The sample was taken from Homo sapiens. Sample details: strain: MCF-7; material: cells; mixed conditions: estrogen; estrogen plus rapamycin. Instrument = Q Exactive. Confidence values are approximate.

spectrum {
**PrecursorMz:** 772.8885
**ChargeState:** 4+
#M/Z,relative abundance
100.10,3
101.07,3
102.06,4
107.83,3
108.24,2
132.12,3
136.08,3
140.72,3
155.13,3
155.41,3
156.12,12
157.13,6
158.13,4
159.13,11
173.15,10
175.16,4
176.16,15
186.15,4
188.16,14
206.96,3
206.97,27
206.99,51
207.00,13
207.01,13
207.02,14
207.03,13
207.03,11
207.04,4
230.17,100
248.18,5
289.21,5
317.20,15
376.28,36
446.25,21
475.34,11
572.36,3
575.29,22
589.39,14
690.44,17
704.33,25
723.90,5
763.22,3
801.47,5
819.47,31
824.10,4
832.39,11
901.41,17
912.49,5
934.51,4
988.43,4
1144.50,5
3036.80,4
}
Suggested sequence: not identified
Precursor neutral mass: 3087.525 Da